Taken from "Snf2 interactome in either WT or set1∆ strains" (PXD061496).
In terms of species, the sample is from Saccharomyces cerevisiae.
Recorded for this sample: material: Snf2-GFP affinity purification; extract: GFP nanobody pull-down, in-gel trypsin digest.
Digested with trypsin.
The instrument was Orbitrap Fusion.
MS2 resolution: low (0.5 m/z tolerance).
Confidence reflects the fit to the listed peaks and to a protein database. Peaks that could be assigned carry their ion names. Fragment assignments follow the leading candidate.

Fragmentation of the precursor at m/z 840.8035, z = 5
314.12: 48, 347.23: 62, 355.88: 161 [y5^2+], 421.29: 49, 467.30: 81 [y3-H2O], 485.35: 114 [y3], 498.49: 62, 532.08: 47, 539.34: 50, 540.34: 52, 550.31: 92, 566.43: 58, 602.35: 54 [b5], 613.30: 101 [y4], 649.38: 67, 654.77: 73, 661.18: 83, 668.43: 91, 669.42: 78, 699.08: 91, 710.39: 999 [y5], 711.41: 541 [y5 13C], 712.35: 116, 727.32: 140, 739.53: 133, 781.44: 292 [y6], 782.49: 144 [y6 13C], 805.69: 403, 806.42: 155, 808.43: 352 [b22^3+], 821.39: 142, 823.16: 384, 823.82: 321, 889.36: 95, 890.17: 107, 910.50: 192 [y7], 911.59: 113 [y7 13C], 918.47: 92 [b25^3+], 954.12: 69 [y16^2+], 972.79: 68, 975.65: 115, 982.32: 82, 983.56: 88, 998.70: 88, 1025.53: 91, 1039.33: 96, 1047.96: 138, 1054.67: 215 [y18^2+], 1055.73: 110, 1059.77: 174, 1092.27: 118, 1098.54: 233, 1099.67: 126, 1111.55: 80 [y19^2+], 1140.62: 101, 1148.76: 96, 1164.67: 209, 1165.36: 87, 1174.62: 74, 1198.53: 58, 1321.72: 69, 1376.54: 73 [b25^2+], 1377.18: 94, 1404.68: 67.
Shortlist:
1. N[Deamidated]PFNKPNIETGENHNGQSISNEN[Deamidated]DVKPISIEAPQFYR (prob. 0.20)
2. N[Deamidated]PFNKPNIETGENHNGQSISNENDVKPISIEAPQ[Deamidated]FYR (prob. 0.10)
3. NPFN[Deamidated]KPNIETGENHNGQSISNEN[Deamidated]DVKPISIEAPQFYR (prob. 0.10)
4. N[Deamidated]PFNKPNIETGENHN[Deamidated]GQSISNENDVKPISIEAPQFYR (prob. 0.05)
Observed mass: 4198.981 Da